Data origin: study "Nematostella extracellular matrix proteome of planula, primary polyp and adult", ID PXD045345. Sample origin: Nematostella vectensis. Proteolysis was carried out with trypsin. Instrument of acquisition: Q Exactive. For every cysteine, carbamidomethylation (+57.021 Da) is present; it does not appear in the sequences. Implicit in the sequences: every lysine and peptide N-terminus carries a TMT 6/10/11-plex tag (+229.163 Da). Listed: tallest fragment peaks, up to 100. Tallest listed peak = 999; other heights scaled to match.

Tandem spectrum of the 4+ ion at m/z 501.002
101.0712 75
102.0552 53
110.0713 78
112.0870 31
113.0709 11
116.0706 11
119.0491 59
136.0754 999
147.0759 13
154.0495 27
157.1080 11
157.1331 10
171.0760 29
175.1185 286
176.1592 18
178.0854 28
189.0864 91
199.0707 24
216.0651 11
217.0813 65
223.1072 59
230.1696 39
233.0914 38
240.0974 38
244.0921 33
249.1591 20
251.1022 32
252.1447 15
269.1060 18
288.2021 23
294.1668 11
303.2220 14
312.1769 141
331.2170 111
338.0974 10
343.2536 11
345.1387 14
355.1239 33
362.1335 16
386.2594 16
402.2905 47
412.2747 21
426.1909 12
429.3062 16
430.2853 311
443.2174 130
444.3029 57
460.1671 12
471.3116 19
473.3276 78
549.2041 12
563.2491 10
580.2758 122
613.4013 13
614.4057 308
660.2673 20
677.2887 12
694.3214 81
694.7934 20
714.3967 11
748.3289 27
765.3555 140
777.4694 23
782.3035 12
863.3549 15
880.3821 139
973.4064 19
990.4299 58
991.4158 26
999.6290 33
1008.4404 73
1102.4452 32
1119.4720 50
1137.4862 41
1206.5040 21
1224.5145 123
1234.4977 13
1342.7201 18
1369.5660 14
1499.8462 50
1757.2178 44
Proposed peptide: TVAIYSEQDANHMHR (prob. 99%)
Chemical formula: C82[13C]4H134N25[15N]O27S | Cleavages seen: 13 of 14 | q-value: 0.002 | Residues the ladder does not order: A3-I4
Interpreted peaks: y1 = 175.1185, y2 = 312.1769, y3 = 443.2174, y4 = 580.2758, y5 = 694.3214, y6 = 765.3555, y7 = 880.3821, y8 = 1008.4404, y9 = 1137.4862, y10 = 1224.5145, b1 = 331.2170, b2 = 430.2853, b4 = 614.4057, b5 = 777.4694, y1-H2O = 157.1080, y2-H2O = 294.1668, y3-NH3 = 426.1909, y4-NH3 = 563.2491, y5-NH3 = 677.2887, y6-NH3 = 748.3289, y7-NH3 = 863.3549, y8-H2O = 990.4299, y8-NH3 = 991.4158, y9-H2O = 1119.4720, y10-H2O = 1206.5040, y11-H2O = 1369.5660, b2-H2O = 412.2747, a1 = 303.2220, a2 = 402.2905, a3 = 473.3276, SE-CO internal = 189.0864, SE-H2O internal = 199.0707, SE internal = 217.0813, YS-CO internal = 223.1072, YS-H2O internal = 233.0914, QD internal = 244.0921, YS internal = 251.1022, HM internal = 269.1060, SEQ internal = 345.1387, SEQD internal = 460.1671, imm. Q = 101.0712, imm. E = 102.0552, imm. H = 110.0713, imm. R-NH3 = 112.0870, imm. Y = 136.0754, whole tag = 230.1696